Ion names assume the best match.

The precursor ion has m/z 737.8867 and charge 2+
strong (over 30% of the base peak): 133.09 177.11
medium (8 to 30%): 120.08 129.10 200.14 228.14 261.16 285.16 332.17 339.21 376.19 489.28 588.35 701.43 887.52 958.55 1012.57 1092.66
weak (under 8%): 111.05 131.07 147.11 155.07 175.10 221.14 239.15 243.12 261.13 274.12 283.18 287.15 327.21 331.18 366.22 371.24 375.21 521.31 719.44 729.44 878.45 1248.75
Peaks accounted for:
- 147.11: y1
- 261.16: y3
- 376.19: y4
- 588.35: y6
- 701.43: y7
- 887.52: y8
- 958.55: y9
- 274.12: b3
- 129.10: y1-H2O
- 120.08: immonium F
Peptide matches:
  FGS(-18.01)GWAWLVLDGGK [fair]

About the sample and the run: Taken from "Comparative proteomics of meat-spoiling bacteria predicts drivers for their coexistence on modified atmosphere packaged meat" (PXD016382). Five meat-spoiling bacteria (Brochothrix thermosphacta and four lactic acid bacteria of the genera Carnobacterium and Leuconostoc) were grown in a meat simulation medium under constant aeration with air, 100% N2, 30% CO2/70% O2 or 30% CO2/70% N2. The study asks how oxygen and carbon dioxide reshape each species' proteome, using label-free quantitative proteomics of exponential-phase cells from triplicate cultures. Conditions of this sample: material: bacterial cells; medium: meat simulation medium; time: exponential growth phase. Protein digestion was performed with trypsin. Fragmentation was carried out by HCD, with Q Exactive HF-X as the instrument.